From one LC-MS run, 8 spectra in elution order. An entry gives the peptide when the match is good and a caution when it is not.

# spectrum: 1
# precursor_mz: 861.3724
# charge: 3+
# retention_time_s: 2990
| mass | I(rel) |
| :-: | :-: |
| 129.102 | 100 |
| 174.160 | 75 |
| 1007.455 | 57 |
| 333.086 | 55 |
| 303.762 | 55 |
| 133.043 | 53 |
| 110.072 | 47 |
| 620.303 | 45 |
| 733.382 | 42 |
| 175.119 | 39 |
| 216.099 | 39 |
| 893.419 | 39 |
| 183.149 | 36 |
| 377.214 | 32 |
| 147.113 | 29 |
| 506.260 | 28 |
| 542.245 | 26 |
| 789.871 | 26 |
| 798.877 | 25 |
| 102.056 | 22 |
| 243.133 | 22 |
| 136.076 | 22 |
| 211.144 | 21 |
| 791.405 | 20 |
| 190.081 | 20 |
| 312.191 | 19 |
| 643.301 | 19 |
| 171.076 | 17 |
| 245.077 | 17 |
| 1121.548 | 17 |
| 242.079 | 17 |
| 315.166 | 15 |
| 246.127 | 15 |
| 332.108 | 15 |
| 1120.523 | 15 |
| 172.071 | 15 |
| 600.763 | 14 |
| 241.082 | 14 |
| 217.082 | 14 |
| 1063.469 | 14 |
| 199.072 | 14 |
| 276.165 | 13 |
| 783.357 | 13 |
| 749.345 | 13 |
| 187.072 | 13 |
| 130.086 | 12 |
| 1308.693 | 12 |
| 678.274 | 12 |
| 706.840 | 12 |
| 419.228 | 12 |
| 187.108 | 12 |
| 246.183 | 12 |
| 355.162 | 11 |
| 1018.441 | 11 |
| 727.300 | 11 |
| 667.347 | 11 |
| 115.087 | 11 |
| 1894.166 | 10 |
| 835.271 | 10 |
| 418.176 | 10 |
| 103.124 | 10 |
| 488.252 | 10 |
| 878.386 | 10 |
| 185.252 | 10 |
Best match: DGC[Carbamidomethyl]IESEPLTDDELNC[Carbamidomethyl]LNETTR selected as M+1 [90%]
Mods: carbamidomethylation on C3 and carbamidomethylation on C16 | From protein: Granny smith, isoform F (grsm, A0A0C4FEI8) | Location: 296-317
Ions assigned: [(102.06, "immonium E"), (133.04, "immonium C(cam)"), (175.12, "y1"), (276.17, "y2"), (312.19, "int PLT"), (332.11, "int TDD"), (333.09, "b3"), (377.21, "y3"), (488.25, "y4-18"), (506.26, "y4"), (542.25, "int PLTDD"), (620.30, "y5"), (733.38, "y6"), (893.42, "y7"), (1007.46, "y8"), (1120.52, "y9")]

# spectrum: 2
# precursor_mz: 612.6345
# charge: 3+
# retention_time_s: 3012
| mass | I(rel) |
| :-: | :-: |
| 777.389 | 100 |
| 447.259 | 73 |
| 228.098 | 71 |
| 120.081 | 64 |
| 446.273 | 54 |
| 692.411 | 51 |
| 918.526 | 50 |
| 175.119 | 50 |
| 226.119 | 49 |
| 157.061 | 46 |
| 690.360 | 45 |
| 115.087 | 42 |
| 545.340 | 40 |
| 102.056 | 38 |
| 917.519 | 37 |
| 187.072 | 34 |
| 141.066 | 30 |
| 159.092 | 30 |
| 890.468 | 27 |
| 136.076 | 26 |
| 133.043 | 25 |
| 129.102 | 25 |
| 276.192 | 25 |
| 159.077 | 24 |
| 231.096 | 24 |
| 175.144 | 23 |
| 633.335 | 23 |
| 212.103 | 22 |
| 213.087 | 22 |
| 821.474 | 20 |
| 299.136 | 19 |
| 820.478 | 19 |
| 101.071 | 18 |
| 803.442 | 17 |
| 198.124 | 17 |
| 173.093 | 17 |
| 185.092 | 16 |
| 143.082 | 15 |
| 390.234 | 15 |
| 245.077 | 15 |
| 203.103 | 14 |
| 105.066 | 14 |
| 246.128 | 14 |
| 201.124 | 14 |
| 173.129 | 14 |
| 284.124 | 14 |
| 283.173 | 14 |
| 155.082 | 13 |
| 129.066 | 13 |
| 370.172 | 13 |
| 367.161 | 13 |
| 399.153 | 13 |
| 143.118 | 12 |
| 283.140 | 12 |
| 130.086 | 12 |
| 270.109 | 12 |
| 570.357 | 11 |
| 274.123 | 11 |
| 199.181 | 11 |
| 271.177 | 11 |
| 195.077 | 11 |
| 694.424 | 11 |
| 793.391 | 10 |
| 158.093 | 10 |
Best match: ADETATEEAPQFVSALR selected as M+1 [90%]
Mods: none | From protein: Protein Obscurin (Obsc, A8DYP0) | Location: 2510-2526
Ions assigned: [(101.07, "immonium Q"), (102.06, "immonium E"), (120.08, "immonium F"), (158.09, "y1-17"), (159.08, "a2"), (175.12, "y1"), (187.07, "b2"), (271.18, "y2-17"), (399.15, "b4-18"), (446.27, "y4"), (545.34, "y5"), (692.41, "y6"), (803.44, "y7-17"), (917.52, "y8"), (918.53, "y8 13C")]

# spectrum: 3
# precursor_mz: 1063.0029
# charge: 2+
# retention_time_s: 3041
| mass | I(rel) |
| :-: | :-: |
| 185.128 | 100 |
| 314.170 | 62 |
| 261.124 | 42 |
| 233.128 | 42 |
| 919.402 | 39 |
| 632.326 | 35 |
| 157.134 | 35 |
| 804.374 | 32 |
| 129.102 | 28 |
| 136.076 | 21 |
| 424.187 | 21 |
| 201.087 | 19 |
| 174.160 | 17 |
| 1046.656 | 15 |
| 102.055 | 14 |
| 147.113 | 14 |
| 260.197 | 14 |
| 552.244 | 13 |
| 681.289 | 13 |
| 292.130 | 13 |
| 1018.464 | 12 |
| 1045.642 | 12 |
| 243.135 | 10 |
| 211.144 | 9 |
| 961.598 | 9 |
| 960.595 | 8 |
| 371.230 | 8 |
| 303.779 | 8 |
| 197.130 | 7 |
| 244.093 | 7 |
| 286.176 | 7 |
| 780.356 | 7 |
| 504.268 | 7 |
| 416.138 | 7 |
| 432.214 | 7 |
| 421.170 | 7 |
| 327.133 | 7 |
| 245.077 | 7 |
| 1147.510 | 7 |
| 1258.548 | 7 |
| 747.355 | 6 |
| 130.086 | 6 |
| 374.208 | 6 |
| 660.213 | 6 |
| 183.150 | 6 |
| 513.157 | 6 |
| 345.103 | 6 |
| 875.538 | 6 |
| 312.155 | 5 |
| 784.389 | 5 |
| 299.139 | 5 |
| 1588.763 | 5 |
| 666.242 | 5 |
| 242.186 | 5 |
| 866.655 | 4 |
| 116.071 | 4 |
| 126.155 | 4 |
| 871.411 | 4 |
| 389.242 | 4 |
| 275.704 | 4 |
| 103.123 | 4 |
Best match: LAELPYYQEVN[Deamidated]GDGADELK [99%]
Mods: deamidation on N11
Ions assigned: [(102.06, "immonium E"), (129.10, "y1-18"), (130.09, "y1-17"), (136.08, "immonium Y"), (147.11, "y1"), (157.13, "a2"), (183.15, "int LP-28"), (185.13, "b2"), (201.09, "int AE"), (211.14, "int LP"), (233.13, "int PY-28"), (242.19, "y2-18"), (243.14, "int EL"), (244.09, "int DGA"), (245.08, "int DE"), (260.20, "y2"), (261.12, "int PY"), (286.18, "a3"), (292.13, "int YQ"), (299.14, "int YY-28"), (314.17, "b3"), (327.13, "int YY"), (345.10, "int N[Deamidated]GDG"), (371.23, "y3-18"), (374.21, "int LPY"), (389.24, "y3"), (421.17, "int YQE"), (424.19, "int PYY"), (504.27, "y4"), (552.24, "int PYYQ"), (632.33, "y6"), (681.29, "int PYYQE"), (747.36, "y7"), (780.36, "int PYYQEV"), (804.37, "y8"), (919.40, "y9"), (1018.46, "y10"), (1147.51, "y11"), (1258.55, "y12-17")]

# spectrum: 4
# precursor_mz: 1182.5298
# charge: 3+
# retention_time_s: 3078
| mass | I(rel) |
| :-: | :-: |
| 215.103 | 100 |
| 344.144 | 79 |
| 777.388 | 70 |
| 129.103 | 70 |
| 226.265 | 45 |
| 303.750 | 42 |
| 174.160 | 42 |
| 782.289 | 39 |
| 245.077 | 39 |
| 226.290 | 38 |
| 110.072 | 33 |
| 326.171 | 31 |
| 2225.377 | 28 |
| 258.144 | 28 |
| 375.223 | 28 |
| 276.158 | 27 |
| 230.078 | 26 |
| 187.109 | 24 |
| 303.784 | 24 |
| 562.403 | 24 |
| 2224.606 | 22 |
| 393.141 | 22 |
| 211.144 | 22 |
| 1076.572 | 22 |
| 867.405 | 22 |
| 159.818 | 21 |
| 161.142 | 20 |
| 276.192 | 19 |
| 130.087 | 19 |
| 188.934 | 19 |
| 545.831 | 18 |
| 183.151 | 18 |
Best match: VDEINSESC[Carbamidomethyl]TLHWNPPDDDGGQPIDNYVVEK selected as M+3 [55%]
Ions assigned: [(110.07, "immonium H"), (129.10, "y1-18"), (130.09, "y1-17"), (187.11, "a2"), (215.10, "b2"), (230.08, "int DGG"), (258.14, "y2-18"), (276.16, "y2"), (326.17, "int PID"), (344.14, "b3"), (375.22, "y3"), (393.14, "int DNY"), (1076.57, "y9")]

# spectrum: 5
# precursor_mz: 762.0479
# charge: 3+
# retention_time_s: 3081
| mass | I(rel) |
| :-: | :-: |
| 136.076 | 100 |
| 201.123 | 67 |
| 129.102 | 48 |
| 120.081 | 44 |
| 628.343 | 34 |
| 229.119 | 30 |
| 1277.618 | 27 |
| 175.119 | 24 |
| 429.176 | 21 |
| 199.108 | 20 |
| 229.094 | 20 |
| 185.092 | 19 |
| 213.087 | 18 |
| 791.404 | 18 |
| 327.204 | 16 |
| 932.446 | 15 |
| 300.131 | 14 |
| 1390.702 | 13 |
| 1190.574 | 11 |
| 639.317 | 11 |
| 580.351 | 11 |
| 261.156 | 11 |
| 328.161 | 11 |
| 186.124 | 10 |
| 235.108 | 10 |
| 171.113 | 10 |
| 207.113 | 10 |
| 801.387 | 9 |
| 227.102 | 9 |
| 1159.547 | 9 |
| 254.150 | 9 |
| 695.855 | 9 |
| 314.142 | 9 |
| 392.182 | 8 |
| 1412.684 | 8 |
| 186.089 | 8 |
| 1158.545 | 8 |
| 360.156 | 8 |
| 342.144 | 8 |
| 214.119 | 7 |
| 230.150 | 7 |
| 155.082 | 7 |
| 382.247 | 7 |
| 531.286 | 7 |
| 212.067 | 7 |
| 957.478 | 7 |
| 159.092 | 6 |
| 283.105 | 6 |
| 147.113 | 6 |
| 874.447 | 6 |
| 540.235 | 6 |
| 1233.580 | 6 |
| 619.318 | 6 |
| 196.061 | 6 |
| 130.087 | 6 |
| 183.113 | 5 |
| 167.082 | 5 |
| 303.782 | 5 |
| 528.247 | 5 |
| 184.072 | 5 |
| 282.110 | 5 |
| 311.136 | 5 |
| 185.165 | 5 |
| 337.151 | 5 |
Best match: DPFSVPTKPGVPEPTDWTANK selected as M+1 [90%]
Mods: none | From protein: Bent, isoform F (bt, D1YSG0) | Location: 4579-4599
Ions assigned: [(120.08, "immonium F"), (129.10, "y1-18"), (130.09, "y1-17"), (147.11, "y1"), (159.09, "immonium W"), (185.09, "a2"), (213.09, "b2"), (254.15, "int PGV"), (261.16, "y2"), (327.20, "int PTK"), (342.14, "b3-18"), (360.16, "b3"), (382.25, "int KPGV"), (429.18, "b4-18"), (528.25, "b5-18"), (619.32, "y5"), (932.45, "y8"), (1158.55, "y10"), (1159.55, "y10 13C")]

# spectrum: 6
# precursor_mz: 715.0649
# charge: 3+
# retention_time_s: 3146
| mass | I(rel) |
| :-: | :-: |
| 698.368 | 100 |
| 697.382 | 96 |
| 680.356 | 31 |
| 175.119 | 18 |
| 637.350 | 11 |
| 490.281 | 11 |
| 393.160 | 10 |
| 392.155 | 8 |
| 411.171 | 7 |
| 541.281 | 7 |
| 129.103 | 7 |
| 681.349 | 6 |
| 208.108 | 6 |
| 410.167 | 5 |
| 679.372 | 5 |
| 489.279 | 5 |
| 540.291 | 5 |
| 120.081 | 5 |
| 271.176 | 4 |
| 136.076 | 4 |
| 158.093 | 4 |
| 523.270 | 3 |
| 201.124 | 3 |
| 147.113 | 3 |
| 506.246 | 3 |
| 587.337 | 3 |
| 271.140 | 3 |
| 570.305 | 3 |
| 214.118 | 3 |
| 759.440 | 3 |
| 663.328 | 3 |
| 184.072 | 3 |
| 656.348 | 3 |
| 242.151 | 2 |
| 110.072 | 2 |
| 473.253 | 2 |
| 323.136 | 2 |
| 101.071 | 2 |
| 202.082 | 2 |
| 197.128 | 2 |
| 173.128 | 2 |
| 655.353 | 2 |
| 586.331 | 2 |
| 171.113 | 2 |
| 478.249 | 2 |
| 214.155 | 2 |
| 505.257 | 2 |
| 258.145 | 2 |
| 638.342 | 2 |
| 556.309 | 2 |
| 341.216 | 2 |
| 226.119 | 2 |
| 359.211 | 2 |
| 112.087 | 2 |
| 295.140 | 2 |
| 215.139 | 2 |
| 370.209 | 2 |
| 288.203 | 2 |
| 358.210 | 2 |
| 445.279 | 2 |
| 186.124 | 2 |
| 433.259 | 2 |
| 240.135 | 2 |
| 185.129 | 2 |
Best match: QLVAGSQDLGTSLLSVQGLQK selected as M+1 [65%]
Ions assigned: [(101.07, "a1"), (129.10, "y1-18"), (147.11, "y1"), (214.16, "a2"), (242.15, "b2"), (258.15, "y2-17"), (341.22, "b3"), (445.28, "y4"), (556.31, "b6"), (587.34, "y11^2"), (759.44, "y7")]

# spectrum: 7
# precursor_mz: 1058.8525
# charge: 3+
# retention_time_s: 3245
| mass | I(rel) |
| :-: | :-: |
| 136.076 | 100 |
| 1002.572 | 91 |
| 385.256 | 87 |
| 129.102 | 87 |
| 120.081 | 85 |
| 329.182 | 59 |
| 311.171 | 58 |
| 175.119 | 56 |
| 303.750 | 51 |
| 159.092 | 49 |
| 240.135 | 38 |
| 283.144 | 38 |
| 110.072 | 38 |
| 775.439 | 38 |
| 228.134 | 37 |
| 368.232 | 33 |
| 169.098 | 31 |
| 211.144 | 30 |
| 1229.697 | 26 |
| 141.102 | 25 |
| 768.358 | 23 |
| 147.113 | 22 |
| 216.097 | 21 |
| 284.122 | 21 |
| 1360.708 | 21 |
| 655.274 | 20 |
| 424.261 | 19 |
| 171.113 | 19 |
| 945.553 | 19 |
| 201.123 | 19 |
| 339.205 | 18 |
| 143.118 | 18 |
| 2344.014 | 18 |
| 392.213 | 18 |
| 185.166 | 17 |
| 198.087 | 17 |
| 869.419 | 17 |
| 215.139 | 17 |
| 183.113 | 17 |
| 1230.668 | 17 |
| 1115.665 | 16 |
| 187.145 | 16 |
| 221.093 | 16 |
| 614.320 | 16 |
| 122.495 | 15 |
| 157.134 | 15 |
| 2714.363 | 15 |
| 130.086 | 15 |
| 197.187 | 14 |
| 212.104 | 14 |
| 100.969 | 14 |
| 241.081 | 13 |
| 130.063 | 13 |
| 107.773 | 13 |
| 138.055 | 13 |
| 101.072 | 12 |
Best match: LNTIWVSC[Carbamidomethyl]EGENPADQENIGAVNYLPIR selected as M+2 [85%]
Mods: carbamidomethylation on C8 | From protein: Sodium/potassium-transporting ATPase subunit beta-2 (nrv2, Q24048) | Location: 234-261
Ions assigned: [(101.07, "immonium Q"), (136.08, "immonium Y"), (141.10, "int PA-28"), (143.12, "int IG-28"), (159.09, "immonium W"), (169.10, "int PA"), (171.11, "int IG"), (175.12, "y1"), (187.15, "int TI-28"), (198.09, "int NT-18"), (211.14, "int LP"), (212.10, "int NP"), (215.14, "int TI"), (216.10, "int NT"), (228.13, "b2"), (284.12, "int PAD"), (311.17, "b3-18"), (329.18, "b3"), (368.23, "y3-17"), (385.26, "y3"), (424.26, "b4-18"), (775.44, "y6"), (945.55, "y8"), (1002.57, "y9"), (1115.67, "y10"), (1229.70, "y11")]

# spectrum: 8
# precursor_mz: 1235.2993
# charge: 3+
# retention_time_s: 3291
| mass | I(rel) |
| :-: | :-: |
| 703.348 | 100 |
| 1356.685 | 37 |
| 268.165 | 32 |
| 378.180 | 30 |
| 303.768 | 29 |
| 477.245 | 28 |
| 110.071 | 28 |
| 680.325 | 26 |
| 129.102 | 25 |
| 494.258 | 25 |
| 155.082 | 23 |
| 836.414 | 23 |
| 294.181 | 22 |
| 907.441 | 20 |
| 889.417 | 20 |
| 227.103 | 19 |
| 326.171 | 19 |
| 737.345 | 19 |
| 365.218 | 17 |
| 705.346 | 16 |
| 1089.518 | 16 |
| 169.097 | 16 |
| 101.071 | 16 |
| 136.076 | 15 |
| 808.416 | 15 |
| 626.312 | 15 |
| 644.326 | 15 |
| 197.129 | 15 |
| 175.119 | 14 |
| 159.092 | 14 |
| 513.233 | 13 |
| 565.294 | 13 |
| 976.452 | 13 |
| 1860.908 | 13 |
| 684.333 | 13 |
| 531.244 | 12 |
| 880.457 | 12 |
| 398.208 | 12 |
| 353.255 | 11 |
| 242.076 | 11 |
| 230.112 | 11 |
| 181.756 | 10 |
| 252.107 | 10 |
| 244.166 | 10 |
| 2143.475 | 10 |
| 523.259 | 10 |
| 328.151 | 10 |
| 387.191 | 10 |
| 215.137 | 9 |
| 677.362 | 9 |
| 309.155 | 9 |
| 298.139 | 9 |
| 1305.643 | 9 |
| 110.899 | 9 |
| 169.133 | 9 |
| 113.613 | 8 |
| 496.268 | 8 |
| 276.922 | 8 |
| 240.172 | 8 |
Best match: DSGLTGLPPVAEADGVAPAGTQTQIPGLLSWPEVC[Carbamidomethyl]AK selected as M+1 [90%]
Mods: carbamidomethylation on C35 | From protein: Chitinase-like protein Idgf4 (Idgf4, Q9W303) | Location: 309-345
Ions assigned: [(101.07, "immonium Q"), (129.10, "y1-18"), (159.09, "immonium W"), (230.11, "int AGT"), (242.08, "b3-18"), (268.17, "int GLP"), (294.18, "int PPV"), (326.17, "int PEV"), (365.22, "int GLPP"), (378.18, "y3"), (477.25, "y4"), (494.26, "int PPVAE"), (513.23, "b6-18"), (531.24, "b6"), (565.29, "int PPVAEA"), (626.31, "b7-18"), (644.33, "b7"), (703.35, "y6"), (889.42, "y7"), (976.45, "y8"), (1089.52, "y9"), (1305.64, "b14-18"), (1356.69, "y12")]

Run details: The sample originates from Drosophila melanogaster. The digesting enzyme was trypsin. Spectra from Q Exactive, fragmentation method HCD.